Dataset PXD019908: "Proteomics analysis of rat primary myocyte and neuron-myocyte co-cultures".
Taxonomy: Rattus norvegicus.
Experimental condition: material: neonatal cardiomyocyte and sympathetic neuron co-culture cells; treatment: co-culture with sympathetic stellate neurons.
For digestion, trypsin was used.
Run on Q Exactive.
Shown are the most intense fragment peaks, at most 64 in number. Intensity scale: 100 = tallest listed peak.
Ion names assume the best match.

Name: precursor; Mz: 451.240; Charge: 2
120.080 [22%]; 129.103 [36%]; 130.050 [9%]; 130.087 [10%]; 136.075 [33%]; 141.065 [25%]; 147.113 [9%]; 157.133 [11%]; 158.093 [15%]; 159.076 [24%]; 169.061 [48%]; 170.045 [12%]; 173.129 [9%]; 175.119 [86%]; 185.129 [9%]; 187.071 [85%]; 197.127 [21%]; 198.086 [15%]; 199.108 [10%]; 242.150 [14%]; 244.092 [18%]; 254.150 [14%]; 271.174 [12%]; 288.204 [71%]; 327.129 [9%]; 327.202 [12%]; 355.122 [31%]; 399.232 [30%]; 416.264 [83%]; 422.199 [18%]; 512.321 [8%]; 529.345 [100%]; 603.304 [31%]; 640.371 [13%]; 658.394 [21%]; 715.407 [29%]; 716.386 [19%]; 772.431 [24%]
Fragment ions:
y1 +R 175.119
y2 +L 288.204
y3 +Q 416.264
y4 +L 529.345
y5 +E 658.394
y6 +G 715.407
y7 +G 772.431
b2 +EG 187.071
b3 +G 244.092
y1-NH3 158.093
y2-NH3 271.174
y3-NH3 399.232
y4-NH3 512.321
y5-H2O 640.371
b2-H2O 169.061
b4-H2O 355.122
a2 159.076
int. LQ 242.150
Proposed sequence: EGGELQLR
How sure: 99%
Other contenders: none close
Calculated monoisotopic mass: 900.4665 Da
Matched intensity: 68%
Protein: Lysosomal alpha-glucosidase (Gaa, Q6P7A9)
Position in protein: 896-903
Observed mass: 900.465 Da
Residues whose order the peaks leave open: none